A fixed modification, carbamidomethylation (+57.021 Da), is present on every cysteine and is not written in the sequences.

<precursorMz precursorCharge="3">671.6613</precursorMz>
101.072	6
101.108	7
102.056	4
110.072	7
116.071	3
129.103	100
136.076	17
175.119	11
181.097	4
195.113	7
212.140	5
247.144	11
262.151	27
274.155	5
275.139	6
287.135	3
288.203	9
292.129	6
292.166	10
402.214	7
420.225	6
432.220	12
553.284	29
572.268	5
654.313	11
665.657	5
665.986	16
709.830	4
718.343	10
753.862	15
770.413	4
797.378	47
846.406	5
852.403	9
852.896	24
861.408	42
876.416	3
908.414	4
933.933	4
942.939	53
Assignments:
942.939	y16^2+
797.378	y14^2+
861.408	y15^2+
553.284	y9^2+
262.151	y2
852.896	y15-NH3^2+
136.076	Y immonium
665.986	prec-NH3^3+
753.862	y13^2+
432.220	y7^2+
654.313	y11^2+
175.119	y1
292.166	b2
718.343	y12^2+
852.403	y15-H2O^2+
101.108	a1
402.214	b3-H2O
101.072	Q immonium
420.225	b3
292.129	internal YQ
275.139	b2-NH3
846.406	y7-NH3
665.657	prec-H2O^3+
908.414	b8
709.830	y12-NH3^2+
933.933	y16-H2O^2+
102.056	E immonium
287.135	internal QSA
876.416	b15^2+
Peptide: KYQSAQSDLESTQRESR, very strong, 99%
PTMs: none
Calculated monoisotopic mass: 2011.9559 Da
Mass error: +3.1 ppm
Bond coverage: 10 of 16
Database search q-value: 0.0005
Neutral mass: 2011.962 Da

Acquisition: Sample species: Macrostomum lignano. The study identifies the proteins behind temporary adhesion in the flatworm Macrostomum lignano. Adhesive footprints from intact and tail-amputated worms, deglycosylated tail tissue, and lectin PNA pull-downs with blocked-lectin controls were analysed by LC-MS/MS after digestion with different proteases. Sample conditions: strain: DV1; material: tail tissue; extract: deglycosylated. enzyme=Lys-N. Fragmentation was carried out by HCD, with Q Exactive as the instrument.